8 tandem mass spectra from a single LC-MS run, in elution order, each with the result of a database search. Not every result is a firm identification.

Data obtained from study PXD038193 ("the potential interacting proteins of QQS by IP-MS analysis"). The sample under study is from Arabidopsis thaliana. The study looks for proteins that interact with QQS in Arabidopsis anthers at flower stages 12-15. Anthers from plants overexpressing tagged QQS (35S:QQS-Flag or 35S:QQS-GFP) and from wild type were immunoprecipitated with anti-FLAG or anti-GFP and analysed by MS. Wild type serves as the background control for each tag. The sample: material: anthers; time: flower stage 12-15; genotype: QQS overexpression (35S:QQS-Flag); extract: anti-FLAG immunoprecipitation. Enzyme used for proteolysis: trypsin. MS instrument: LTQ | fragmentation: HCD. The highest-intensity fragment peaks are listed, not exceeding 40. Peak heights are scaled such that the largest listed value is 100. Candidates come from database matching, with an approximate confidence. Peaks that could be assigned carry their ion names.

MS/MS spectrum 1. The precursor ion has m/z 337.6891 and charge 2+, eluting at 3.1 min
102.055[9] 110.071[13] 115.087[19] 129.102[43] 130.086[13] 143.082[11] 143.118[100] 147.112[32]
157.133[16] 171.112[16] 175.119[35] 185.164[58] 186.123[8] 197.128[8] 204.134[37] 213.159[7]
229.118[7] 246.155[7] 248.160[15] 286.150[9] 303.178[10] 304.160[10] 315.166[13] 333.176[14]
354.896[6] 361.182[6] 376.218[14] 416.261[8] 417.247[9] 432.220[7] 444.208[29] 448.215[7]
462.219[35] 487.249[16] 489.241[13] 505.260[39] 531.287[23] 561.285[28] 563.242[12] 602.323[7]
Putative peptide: no confident match
Neutral mass: 673.364 Da

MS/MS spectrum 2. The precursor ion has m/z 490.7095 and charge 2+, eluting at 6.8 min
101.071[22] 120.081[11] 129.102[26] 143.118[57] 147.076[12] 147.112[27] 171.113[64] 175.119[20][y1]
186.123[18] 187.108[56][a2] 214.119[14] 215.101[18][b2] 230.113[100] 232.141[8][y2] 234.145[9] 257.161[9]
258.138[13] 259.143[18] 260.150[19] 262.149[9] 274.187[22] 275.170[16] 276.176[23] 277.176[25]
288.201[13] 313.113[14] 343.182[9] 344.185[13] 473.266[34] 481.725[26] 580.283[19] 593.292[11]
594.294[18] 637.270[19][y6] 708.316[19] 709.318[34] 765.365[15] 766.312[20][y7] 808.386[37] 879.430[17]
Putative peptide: DVEGTC[Carbamidomethyl]SGR
Confidence: 70%
Close rivals: other (confidence 30%)
Neutral mass: 979.404 Da

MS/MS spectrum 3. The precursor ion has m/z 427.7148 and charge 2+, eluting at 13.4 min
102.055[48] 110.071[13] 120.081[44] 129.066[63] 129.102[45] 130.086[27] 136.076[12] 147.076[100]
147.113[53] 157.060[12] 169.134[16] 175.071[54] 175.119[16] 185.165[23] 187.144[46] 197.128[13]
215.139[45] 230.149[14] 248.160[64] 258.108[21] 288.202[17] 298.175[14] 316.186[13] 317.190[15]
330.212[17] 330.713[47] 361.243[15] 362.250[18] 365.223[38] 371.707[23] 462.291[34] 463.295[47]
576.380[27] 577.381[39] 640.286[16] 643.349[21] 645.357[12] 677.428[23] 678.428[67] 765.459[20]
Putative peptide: unidentified
Neutral mass: 853.415 Da

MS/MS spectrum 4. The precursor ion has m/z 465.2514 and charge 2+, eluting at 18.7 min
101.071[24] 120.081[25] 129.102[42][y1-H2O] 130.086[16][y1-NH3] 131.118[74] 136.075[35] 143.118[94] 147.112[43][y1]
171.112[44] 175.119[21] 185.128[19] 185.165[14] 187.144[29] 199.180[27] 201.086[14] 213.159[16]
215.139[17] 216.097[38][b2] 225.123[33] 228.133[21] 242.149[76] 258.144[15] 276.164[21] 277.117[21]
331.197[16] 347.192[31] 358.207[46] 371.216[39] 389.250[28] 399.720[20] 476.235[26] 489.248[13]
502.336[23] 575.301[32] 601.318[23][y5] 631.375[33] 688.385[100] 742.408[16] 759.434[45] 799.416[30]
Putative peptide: TNLPEDLK
Confidence: 60%
Close rivals: other (confidence 40%)
Neutral mass: 928.488 Da

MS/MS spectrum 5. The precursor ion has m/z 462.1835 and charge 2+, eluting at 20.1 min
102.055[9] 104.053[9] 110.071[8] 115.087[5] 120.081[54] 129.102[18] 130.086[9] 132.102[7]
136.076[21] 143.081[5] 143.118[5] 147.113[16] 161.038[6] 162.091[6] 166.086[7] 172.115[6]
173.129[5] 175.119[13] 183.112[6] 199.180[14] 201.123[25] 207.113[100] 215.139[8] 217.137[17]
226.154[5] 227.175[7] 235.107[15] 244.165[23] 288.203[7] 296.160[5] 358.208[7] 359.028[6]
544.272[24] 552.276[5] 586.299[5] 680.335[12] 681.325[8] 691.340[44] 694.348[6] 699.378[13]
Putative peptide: no confident match
Neutral mass: 922.352 Da

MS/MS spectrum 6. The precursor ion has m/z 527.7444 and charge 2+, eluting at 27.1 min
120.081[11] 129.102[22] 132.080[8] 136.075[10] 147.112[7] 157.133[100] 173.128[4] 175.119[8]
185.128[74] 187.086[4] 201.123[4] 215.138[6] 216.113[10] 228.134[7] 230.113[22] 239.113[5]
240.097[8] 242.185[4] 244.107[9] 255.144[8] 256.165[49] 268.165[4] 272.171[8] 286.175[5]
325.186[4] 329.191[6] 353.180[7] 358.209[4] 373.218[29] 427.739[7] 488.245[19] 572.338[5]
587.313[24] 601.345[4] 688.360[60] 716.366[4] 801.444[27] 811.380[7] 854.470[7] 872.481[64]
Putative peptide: unassigned
Neutral mass: 1053.474 Da

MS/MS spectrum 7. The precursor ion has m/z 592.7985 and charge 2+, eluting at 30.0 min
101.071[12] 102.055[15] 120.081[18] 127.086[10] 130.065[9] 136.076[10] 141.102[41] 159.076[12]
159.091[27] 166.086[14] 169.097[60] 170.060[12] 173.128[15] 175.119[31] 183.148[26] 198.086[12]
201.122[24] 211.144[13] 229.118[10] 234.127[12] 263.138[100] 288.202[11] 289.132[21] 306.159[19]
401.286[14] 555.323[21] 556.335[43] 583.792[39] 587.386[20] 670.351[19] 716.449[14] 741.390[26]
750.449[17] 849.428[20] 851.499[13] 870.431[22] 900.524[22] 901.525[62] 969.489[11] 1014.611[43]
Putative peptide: no peptide assigned
Neutral mass: 1183.582 Da

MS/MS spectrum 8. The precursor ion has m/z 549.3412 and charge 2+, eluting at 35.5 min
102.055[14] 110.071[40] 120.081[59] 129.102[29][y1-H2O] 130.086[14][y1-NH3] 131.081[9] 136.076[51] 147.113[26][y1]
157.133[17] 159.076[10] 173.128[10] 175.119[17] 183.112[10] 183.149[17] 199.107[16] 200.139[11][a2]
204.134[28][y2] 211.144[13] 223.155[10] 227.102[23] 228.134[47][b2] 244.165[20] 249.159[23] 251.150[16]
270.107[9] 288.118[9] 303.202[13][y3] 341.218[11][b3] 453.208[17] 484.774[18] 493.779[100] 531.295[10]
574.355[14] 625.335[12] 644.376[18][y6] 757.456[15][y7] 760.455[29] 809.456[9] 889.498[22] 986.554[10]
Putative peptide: LNILINNVGK
Confidence: 90%
Close rivals: none found
Backbone bonds with an ion: 6 of 9
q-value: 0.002
Neutral mass: 1096.668 Da